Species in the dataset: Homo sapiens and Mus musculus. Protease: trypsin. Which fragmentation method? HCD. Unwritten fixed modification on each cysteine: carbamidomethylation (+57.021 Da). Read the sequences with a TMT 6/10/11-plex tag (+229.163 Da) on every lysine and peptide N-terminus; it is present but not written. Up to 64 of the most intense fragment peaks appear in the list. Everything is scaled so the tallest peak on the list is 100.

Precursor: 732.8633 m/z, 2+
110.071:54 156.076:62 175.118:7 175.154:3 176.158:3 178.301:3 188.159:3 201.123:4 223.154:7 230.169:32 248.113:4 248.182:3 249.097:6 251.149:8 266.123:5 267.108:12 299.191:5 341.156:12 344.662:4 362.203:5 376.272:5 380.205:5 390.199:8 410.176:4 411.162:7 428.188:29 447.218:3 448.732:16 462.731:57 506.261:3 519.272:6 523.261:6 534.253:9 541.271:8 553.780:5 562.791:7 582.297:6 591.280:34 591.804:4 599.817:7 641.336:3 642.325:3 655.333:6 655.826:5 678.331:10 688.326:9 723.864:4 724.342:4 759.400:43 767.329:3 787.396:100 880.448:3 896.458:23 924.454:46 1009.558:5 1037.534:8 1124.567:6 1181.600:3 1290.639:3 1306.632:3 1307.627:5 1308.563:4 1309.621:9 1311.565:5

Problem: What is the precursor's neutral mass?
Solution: 1463.712 Da. Working: subtract the proton mass 1.00728 from the m/z, then multiply by 2.

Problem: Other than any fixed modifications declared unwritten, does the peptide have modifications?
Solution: No, none to report.

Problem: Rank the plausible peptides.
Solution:
1. CGSGPVHISGQH (very strong)

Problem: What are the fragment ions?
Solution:
ion	m/z
b6	787.396
y1	156.076
b7++	462.731
imm(H)	110.071
b7	924.454
a6	759.400
b4	591.280
cleaved tag	230.169
y4	428.188
a7	896.458
y2-NH3	267.108
y3	341.156
y6	678.331
b5	688.326
b3	534.253
b8	1037.534
b1	390.199
y5	541.271
HI internal	251.149
HI-CO internal	223.154
y4-NH3	411.162
b9++	562.791
b11++	655.333
b9	1124.567
y5-H2O	523.261
b8++	519.272
b10-H2O++	582.297
y2-H2O	266.123
b9-H2O++	553.780
a1	362.203
p-NH3++	724.342
p-H2O++	723.864
y4-H2O	410.176
IS internal	201.123
b10	1181.600
b2	447.218
a3	506.261

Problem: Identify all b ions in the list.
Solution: b1, b2, b3, b4, b5, b6, b7, b8, b9, b10 and b11.

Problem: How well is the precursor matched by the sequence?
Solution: The calculated m/z is 732.8644, so the error is -1.5 ppm.